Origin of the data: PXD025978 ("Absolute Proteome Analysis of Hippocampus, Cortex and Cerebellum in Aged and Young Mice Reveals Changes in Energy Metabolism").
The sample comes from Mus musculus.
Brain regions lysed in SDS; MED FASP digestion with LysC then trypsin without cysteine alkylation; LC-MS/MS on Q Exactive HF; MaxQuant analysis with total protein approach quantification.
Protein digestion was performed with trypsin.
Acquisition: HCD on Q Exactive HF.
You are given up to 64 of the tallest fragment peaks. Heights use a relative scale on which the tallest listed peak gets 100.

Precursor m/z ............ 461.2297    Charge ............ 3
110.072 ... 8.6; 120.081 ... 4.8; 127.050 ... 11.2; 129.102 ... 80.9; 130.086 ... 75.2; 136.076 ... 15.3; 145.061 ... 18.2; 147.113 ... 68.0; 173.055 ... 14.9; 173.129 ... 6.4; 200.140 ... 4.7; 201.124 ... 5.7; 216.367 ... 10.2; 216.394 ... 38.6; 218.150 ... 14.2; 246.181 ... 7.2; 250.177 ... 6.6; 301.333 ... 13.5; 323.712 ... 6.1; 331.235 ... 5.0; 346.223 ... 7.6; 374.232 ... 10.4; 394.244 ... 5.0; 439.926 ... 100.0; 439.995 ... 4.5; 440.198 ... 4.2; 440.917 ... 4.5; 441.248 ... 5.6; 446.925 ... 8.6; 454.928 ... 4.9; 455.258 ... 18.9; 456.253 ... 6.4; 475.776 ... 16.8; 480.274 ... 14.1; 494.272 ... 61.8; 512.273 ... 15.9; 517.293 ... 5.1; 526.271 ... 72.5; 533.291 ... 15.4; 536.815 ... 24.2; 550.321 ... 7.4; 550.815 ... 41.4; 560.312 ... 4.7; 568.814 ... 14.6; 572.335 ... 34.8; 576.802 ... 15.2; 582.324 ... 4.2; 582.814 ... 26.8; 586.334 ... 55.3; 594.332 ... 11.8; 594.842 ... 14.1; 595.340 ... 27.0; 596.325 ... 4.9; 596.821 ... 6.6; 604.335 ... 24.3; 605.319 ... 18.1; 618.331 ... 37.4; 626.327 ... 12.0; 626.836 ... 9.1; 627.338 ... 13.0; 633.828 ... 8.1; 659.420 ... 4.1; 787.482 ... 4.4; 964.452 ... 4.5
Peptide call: DGGSDYQSRGLVK
How sure: 0.99
Close rivals: none in contention
Elemental formula: C57H92N18O22
Error: +2.8 ppm
Cleavages seen: 9 of 12
Source protein: Misshapen-like kinase 1 (Mink1, Q9JM52)
Position in protein: 908-920
Protein's organism: Mus musculus
Stretches of unproven order: S8-L11
What each peak is: y1-H2O+ (129.102) | y1-NH3+ (130.086) | imm Y (136.076) | a2+ (145.061) | y1+ (147.113) | b2+ (173.055) | y2+ (246.181) | y7++ (394.244) | y8++ (475.776) | y9++ (533.291) | y10++ (576.802) | y11++ (605.319) | y12++ (633.828) | y6+ (659.420) | y7+ (787.482)